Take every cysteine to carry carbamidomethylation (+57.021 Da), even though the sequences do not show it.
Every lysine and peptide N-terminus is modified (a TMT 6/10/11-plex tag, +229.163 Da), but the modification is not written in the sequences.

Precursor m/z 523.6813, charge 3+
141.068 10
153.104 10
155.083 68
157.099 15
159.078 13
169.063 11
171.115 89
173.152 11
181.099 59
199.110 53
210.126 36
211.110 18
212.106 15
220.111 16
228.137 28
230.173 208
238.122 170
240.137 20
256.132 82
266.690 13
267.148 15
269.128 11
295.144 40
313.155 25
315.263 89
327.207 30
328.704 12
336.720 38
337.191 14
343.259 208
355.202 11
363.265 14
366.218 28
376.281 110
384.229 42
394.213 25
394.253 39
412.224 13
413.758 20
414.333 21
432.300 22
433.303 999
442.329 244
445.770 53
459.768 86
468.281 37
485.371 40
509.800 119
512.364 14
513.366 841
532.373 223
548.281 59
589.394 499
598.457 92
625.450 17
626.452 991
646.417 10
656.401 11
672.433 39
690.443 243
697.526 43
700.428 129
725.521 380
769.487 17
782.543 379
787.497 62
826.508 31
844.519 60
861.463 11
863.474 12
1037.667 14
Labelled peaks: y2 433.303 | b4 626.452 | b3 513.366 | y4 589.394 | b5 725.521 | b6 782.543 | b2 442.329 | y5 690.443 | y3 532.373 | tag ion 230.173 | b1 343.259 | int GPT-H2O 238.122 | y1 376.281 | a4 598.457 | a1 315.263 | int VA 171.115 | int GPT 256.132 | int GP 155.083 | y6 787.497 | y7 844.519 | int PT-H2O 181.099 | int PT 199.110 | a5 697.526 | a3 485.371 | y5-H2O 672.433 | y6^2 394.253 | y5-H2O^2 336.720 | y7-H2O 826.508 | int GPTG 313.155 | a2 414.333 | y7-H2O^2 413.758 | y6-H2O 769.487 | int VG 157.099 | b9 1037.667 | int TG 159.078 | int PTGVG 412.224 | y3^2 266.690 | int VGPT 355.202 | int TG-H2O 141.068
Sequence: IVALVGPTGVGK
Certainty: 0.99
Modifications: only the fixed ones
Formula: C67[13C]8H131N15[15N]2O18
Protein: Flagellar biosynthesis protein FlhF (Dhaf_4133, B8FTQ0)
Location: 218-229
Protein's organism: Desulfitobacterium hafniense
Observed mass: 1568.022 Da
Stretches of unproven order: none

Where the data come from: Sampled organism(s): Desulfitobacterium hafniense DCB-2. Proteolysis was carried out with trypsin. Instrument: Orbitrap Fusion Lumos (fragmentation by HCD).